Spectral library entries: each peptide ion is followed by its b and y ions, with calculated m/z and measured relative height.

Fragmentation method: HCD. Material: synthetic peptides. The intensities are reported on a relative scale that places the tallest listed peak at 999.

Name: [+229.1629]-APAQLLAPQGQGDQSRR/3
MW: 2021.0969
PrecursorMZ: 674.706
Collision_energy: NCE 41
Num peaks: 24
175.119 240 y1
209.630 10 y3++
273.659 300 y4++
301.207 390 b1
331.220 20 y2
359.683 20 y6++
398.260 30 b2
452.223 30 y8++
469.297 260 b3
546.311 130 y4
564.779 220 y10++
597.356 999 b4
600.297 70 y11++
656.839 40 y12++
710.440 609 b5
713.381 30 y13++
718.359 20 y6
777.411 20 y14++
823.524 170 b6
861.456 140 y16++
894.561 90 b7
903.439 30 y8
1031.498 10 y9
1128.550 50 y10

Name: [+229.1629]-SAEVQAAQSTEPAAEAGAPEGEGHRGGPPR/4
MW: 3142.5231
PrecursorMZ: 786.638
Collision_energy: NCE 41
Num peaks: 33
175.119 69 y1
272.172 23 y2
317.202 69 b1
369.224 46 y3
388.239 92 b2
417.228 57 y8++
426.246 23 y4
483.267 149 y5
510.260 172 y10++
517.282 815 b3
616.350 586 b4
623.308 184 y12++
658.826 115 y13++
687.337 253 y14++
722.856 356 y15++
744.409 678 b5
787.377 321 y16++
815.446 413 b6
822.896 218 y17++
833.449 57 y8
858.414 80 y18++
886.483 425 b7
906.940 999 y19++
971.462 69 y20++
1014.542 115 b8
1019.513 57 y10
1021.986 103 y21++
1065.502 161 y22++
1101.574 34 b9
1129.531 23 y23++
1200.568 23 y25++
1245.608 23 y12
1444.704 23 y15

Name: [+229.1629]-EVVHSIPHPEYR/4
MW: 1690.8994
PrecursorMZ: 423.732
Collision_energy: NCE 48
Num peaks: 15
175.119 400 y1
282.642 40 y4++
338.182 599 y2
347.708 240 b4++
351.172 20 y5++
359.213 999 b1
391.224 140 b5++
458.281 779 b2
467.225 220 y3
557.350 819 b3
564.278 270 y4
694.409 40 b4
701.337 20 y5
781.441 10 b5
798.389 40 y6

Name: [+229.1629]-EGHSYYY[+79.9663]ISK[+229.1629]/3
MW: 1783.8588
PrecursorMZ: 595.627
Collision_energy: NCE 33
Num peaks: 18
277.150 200 b3++
320.666 480 b4++
376.276 450 y1
402.198 480 b5++
416.234 30 b2
463.308 999 y2
483.730 380 b6++
491.746 250 y5++
553.293 220 b3
573.278 90 y6++
576.392 629 y3
605.244 999 b7++
640.325 260 b4
661.786 80 b8++
803.389 180 b5
819.422 460 y4
966.452 50 b6
982.485 220 y5

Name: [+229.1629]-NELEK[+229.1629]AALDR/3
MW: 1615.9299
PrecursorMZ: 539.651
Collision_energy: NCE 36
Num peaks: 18
175.119 999 y1
290.146 30 y2
344.213 70 b1
403.230 20 y3
451.785 120 y6++
473.256 140 b2
474.267 50 y4
516.306 40 y7++
536.824 180 b5++
545.304 40 y5
572.342 230 b6++
572.848 250 y8++
586.340 60 b3
607.861 340 b7++
637.369 70 y9++
664.403 140 b8++
715.382 80 b4
721.916 919 b9++

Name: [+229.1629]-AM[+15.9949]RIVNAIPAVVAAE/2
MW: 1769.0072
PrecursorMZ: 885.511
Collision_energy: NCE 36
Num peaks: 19
148.060 220 y1
219.098 250 y2
290.135 70 y3
301.207 20 b1
389.203 40 y4
501.292 350 b7++
557.834 779 b8++
606.360 250 b9++
641.879 999 b10++
656.361 60 y7
691.413 659 b11++
740.947 260 b12++
776.466 110 b13++
811.984 20 b14++
930.539 10 b6
1001.576 60 b7
1114.660 190 b8
1282.750 20 b10
1381.819 20 b11

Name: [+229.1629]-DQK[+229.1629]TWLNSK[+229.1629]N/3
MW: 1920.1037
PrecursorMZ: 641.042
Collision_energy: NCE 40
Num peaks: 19
133.061 160 y1
345.197 999 b1
346.200 160 y4++
415.760 90 b3++
466.284 200 b4++
473.256 100 b2
490.319 80 y2
559.324 210 b5++
577.351 170 y3
615.866 70 b6++
672.887 70 b7++
691.394 180 y4
716.403 80 b8++
724.935 70 y8++
788.964 70 y9++
804.478 90 y5
830.514 50 b3
990.557 50 y6
1091.605 40 y7

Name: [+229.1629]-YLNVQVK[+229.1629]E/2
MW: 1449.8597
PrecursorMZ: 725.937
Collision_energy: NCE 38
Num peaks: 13
393.234 999 b1
505.318 589 y2
506.318 689 b2
604.387 420 y3
620.361 669 b3
652.411 569 b7++
719.429 420 b4
732.445 470 y4
831.514 240 y5
847.488 529 b5
945.557 490 y6
946.556 519 b6
1058.641 490 y7

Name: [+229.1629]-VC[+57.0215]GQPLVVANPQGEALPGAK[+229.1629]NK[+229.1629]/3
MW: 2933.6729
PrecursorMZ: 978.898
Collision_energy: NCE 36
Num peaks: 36
329.239 70 b1
376.276 80 y1
459.810 10 y4++
489.269 50 b2
490.319 40 y2
536.848 450 y6++
546.291 50 b3
593.390 70 y7++
628.908 50 y8++
674.349 579 b4
693.429 20 y9++
721.940 50 y10++
771.402 20 b5
785.969 10 y11++
834.496 250 y12++
847.577 60 y3
884.486 340 b6
891.517 50 y13++
927.036 30 y14++
975.635 70 y5
983.555 420 b7
1026.104 10 y16++
1072.688 999 y6
1082.623 260 b8
1131.173 30 y18++
1153.660 210 b9
1185.772 110 y7
1256.809 90 y8
1267.703 380 b10
1303.728 10 y21++
1385.852 30 y9
1442.873 110 y10
1492.814 10 b12
1570.932 20 y11
1667.984 90 y12
1782.027 20 y13

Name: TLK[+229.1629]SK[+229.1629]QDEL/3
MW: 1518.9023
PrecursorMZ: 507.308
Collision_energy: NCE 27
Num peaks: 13
132.102 150 y1
215.139 200 b2
286.702 180 b3++
376.171 70 y3
504.230 90 y4
508.847 999 b5++
572.397 250 b3
572.876 739 b6++
630.390 490 b7++
653.393 939 y7++
694.911 250 b8++
709.935 70 y8++
948.520 80 y6